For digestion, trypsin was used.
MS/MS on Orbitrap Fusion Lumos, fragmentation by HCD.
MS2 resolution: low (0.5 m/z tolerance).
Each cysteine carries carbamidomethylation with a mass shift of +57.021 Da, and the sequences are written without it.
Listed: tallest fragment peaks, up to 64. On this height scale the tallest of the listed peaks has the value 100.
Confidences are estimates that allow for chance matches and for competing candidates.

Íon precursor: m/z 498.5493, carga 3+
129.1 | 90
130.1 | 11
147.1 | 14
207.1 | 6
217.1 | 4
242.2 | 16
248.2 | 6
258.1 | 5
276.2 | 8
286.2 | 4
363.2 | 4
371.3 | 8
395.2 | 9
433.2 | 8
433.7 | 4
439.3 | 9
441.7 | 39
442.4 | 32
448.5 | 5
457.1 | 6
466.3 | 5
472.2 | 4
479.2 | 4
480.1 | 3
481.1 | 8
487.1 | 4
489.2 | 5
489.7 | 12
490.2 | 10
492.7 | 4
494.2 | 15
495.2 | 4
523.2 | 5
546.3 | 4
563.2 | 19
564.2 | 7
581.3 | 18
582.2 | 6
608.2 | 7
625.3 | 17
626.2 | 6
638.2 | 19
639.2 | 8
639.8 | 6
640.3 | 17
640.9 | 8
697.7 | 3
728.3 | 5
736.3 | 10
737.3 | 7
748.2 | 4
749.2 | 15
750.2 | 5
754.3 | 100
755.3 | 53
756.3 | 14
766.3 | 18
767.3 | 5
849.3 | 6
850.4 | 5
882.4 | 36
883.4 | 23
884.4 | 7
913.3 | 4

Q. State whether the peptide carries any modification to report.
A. None.

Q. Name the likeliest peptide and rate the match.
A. HEGAVSFQDCDTK (confidence 99%)

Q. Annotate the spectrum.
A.
129.1  y1-H2O
147.1  y1
248.2  y2
363.2  y3
395.2  b4
457.1  y7 2+
466.3  a5
494.2  b5
495.2  b5 isotope
523.2  y4
563.2  b6-H2O
564.2  b6-H2O isotope
581.3  b6
582.2  b6 isotope
638.2  y5
639.2  y5 isotope
728.3  b7
749.2  y6-NH3
750.2  y6-NH3 isotope
766.3  y6
767.3  y6 isotope
913.3  y7

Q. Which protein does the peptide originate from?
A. Signal peptide, CUB and EGF-like domain-containing protein 3 (Scube3, Q66PY1), residues 734 to 746.

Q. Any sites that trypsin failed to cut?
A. Missed sites: 0.